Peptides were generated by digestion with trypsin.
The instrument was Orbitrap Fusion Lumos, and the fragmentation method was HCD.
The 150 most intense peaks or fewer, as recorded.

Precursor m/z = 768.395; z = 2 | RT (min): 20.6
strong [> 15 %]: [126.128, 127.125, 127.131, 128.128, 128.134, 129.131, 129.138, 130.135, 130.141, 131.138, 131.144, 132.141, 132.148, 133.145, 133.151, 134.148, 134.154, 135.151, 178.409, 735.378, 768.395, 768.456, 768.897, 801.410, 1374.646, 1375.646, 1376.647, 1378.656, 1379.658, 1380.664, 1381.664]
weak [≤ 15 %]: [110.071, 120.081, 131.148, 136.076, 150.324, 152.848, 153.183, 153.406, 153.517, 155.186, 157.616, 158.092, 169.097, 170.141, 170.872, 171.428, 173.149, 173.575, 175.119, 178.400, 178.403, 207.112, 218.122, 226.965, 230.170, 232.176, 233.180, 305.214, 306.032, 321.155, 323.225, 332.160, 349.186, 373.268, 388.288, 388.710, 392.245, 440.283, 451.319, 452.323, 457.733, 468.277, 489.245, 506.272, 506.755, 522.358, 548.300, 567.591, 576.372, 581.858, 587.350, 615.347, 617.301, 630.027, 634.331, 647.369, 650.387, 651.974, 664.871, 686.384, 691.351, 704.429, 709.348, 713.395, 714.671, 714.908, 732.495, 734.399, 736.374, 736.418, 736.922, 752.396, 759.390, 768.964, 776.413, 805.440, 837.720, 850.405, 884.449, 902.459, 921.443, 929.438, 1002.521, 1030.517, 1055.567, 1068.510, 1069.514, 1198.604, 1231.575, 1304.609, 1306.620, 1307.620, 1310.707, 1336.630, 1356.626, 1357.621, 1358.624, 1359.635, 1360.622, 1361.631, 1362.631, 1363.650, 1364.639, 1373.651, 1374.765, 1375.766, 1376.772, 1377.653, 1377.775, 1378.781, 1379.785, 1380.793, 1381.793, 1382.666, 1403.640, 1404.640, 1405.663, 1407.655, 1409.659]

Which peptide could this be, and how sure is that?
[TMTpro]-YFADTQPAYR
Certainty: confident, 99%

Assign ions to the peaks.
  768.395 precursor^2
  735.378 y6
  129.131 tag reporter
  127.131 tag reporter
  132.141 tag reporter
  131.144 tag reporter
  128.134 tag reporter
  128.128 tag reporter
  130.141 tag reporter
  129.138 tag reporter
  132.148 tag reporter
  131.138 tag reporter
  126.128 tag reporter
  127.125 tag reporter
  768.897 precursor^2+i
  134.148 tag reporter
  130.135 tag reporter
  135.151 tag reporter
  133.151 tag reporter
  133.145 tag reporter
  134.154 tag reporter
  801.410 b4
  1068.510 y9
  468.277 b1
  489.245 y4-NH3
  1030.517 b6
  175.119 y1
  305.214 intact tag
  506.272 y4
  440.283 a1
  136.076 imm. Y
  921.443 y8
  686.384 b3
  615.347 b2
  321.155 y2-NH3
  902.459 b5
  850.405 y7
  634.331 y5
  1069.514 y9+i
  120.081 imm. F
  158.092 y1-NH3
  884.449 b5-H2O
  1198.604 b8
  332.160 internal PAY
  587.350 a2
  759.390 precursor-H2O^2
  1002.521 a6
  617.301 y5-NH3
  131.148 tag reporter

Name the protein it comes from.
Volume-regulated anion channel subunit LRRC8A (LRRC8A, Q8IWT6), residues 9 to 18.